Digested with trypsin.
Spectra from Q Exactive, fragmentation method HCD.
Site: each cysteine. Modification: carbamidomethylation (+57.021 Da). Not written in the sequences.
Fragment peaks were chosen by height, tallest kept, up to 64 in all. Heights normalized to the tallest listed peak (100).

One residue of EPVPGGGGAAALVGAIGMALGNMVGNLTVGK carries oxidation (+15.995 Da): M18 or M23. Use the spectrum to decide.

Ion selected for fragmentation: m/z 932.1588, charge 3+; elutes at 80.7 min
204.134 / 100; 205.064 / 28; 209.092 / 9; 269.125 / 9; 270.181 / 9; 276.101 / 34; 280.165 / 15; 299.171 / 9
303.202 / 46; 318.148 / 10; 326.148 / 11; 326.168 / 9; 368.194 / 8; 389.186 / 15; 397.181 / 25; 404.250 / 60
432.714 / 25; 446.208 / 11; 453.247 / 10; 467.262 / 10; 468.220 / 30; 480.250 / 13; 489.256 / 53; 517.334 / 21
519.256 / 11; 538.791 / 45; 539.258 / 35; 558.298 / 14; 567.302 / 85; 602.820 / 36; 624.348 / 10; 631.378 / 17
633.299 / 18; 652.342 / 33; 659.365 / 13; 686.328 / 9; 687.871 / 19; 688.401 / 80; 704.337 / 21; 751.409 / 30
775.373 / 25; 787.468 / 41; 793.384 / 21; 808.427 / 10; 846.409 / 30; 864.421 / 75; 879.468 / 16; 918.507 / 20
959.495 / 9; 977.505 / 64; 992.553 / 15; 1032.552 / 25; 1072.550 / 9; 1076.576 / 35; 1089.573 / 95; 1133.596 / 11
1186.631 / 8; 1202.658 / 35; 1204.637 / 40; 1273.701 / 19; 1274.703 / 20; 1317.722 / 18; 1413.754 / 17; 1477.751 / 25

The ion evidence from y10 at 1032.552, y11 at 1089.573 and y12 at 1202.658 matches a modified M18 and not a modification on M23. The modification resides on M18; written in full, EPVPGGGGAAALVGAIGM[Oxidation]ALGNMVGNLTVGK.

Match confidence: 98%
Peak identities:
204.13	y2
205.06	int. GM[Oxidation]
209.09	b2-H2O
269.13	int. PGGG
270.18	int. LVG
276.10	int. GM[Oxidation]A
299.17	int. GAIG
303.20	y3
318.15	int. IGM[Oxidation]
326.15	int. PGGGG
326.17	b3
389.19	int. AIGM[Oxidation]
397.18	int. PGGGGA
404.25	y4
480.25	b5
517.33	y5
519.26	b6-H2O
631.38	y6
633.30	b8-H2O
688.40	y7
704.34	b9-H2O
775.37	b10-H2O
787.47	y8
793.38	b10
846.41	b11-H2O
864.42	b11
918.51	y9
959.50	b12-H2O
977.51	b12
1032.55	y10
1072.55	y11-NH3
1076.58	b13
1089.57	y11
1133.60	b14
1186.63	y27 2+
1202.66	y12
1204.64	b15
1273.70	y13
1274.70	y13 M+1
1317.72	b16
1413.75	y15-CH4SO
1477.75	y15